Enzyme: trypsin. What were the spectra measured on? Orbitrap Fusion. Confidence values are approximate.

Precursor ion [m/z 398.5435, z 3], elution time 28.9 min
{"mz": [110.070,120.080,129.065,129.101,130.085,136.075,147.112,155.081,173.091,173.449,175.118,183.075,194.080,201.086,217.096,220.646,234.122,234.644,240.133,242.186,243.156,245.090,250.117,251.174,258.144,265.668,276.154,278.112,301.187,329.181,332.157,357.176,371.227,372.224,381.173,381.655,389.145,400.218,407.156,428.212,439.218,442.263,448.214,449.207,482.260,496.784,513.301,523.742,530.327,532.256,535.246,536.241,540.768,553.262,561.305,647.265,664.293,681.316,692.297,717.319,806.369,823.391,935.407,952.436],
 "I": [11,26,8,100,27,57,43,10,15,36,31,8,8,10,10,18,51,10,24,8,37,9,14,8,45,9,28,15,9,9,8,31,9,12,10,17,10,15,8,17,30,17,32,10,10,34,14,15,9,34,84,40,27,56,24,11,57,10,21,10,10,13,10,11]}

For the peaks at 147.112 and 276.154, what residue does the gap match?
The match is glutamate (E): gap 129.042, residue mass 129.043.

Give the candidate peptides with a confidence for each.
IKEAAQNYEK
Probability: 0.99

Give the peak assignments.
- y1-H2O+, 129.10
- y1-NH3+, 130.09
- imm. Y, 136.08
- y1+, 147.11
- internal-EA-CO, 173.09
- internal-EA-H2O, 183.08
- internal-EA, 201.09
- b2+, 242.19
- internal-NY-CO, 250.12
- y2-H2O+, 258.14
- y2+, 276.15
- internal-NY, 278.11
- internal-KEA, 329.18
- y5-H2O++, 332.16
- b3+, 371.23
- internal-NYE-H2O, 389.15
- internal-KEAA, 400.22
- internal-NYE, 407.16
- y3+, 439.22
- b4+, 442.26
- b5+, 513.30
- y9-NH3++, 532.26
- y4-H2O+, 535.25
- y9++, 540.77
- y4+, 553.26
- y5-NH3+, 664.29
- y5+, 681.32
- y7-NH3+, 806.37
- y7+, 823.39
- y8-NH3+, 935.41
- y8+, 952.44

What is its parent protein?
Selenium metabolism hydrolase (ABID13_000764, A0ABV2FSX2, Enterocloster citroniae), residues 14 to 23 (shared; other genes: 2).

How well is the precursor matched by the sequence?
From the calculated m/z, 398.5435, an error of -0.1 ppm follows.

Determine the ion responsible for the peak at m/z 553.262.
Identity of m/z 553.262: y4+ - the last 4 residues (NYEK), charge 1+.